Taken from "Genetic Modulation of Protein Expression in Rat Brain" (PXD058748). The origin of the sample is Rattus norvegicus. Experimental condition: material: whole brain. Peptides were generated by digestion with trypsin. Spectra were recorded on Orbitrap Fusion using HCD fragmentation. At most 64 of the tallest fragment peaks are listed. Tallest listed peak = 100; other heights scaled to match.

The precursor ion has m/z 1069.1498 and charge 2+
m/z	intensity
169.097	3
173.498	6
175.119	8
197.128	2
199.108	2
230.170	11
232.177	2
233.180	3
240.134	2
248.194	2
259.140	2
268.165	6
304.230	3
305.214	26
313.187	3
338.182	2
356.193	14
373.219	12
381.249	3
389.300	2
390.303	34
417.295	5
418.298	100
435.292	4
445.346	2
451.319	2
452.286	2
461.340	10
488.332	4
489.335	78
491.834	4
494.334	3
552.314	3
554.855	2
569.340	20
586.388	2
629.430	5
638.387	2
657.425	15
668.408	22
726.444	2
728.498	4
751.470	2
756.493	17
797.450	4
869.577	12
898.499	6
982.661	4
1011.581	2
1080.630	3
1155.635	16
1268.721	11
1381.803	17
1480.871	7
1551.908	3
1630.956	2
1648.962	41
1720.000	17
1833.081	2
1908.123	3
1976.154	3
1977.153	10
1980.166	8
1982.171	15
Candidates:
#1 [TMTpro]-LAPAVLLSGLTEVPVPTR, high, 99%
PTMs: a TMTpro tag on the N-terminus | Precursor error: +0.4 ppm | Backbone bonds with an ion: 14 of 17 | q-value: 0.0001 | Precursor neutral mass: 2136.285 Da | Order taken from the database: S8-G9, P14-V15, P16-T17
Fragment matches:
175.119  y1
373.219  y3
569.340  y5
668.408  y6
797.450  y7
898.499  y8
1011.581  y9
1155.635  y11
1268.721  y12
1381.803  y13
1480.871  y14
1551.908  y15
1648.962  y16
1720.000  y17
418.298  b1
489.335  b2
586.388  b3
657.425  b4
756.493  b5
869.577  b6
982.661  b7
259.140  y2-NH3
356.193  y3-NH3
552.314  y5-NH3
1630.956  y16-H2O
390.303  a1
461.340  a2
629.430  a4
728.498  a5
169.097  internal AP
197.128  internal VP
199.108  internal PT
240.134  internal APA
268.165  internal PAV
381.249  internal PAVL
494.334  internal PAVLL
305.214  whole tag